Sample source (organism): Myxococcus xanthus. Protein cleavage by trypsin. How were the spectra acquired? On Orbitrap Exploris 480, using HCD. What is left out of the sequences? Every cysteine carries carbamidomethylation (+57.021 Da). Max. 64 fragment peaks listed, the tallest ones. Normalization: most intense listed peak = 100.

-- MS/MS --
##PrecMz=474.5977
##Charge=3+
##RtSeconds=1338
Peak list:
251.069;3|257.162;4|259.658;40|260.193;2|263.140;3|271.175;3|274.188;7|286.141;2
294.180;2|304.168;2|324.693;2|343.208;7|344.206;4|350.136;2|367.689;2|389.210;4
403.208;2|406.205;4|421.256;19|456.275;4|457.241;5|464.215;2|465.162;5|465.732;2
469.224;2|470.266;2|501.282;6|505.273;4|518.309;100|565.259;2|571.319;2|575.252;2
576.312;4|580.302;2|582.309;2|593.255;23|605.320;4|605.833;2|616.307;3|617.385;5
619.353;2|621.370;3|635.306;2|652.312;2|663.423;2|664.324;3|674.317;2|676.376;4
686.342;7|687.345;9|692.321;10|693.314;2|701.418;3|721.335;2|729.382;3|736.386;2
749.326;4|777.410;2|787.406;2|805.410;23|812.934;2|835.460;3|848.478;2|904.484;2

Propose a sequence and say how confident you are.
LVKDYGEVPFVR
Match confidence: confident

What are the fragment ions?
m/z 518.31: y4
m/z 259.66: y4++
m/z 805.41: b7
m/z 421.26: y3
m/z 274.19: y2
m/z 501.28: y4-NH3
m/z 465.16: int. DYGE
m/z 617.39: y5
m/z 257.16: y2-NH3
m/z 676.38: b6
m/z 605.32: y10++
m/z 456.28: b4
m/z 729.38: y6-NH3
m/z 904.48: b8
m/z 350.14: int. YGE
m/z 777.41: a7
m/z 286.14: int. GEV
m/z 787.41: b7-H2O
m/z 619.35: b5
m/z 464.22: int. KDYG
m/z 403.21: b7++

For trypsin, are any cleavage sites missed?
The enzyme failed to cut after K3, giving a count of 1.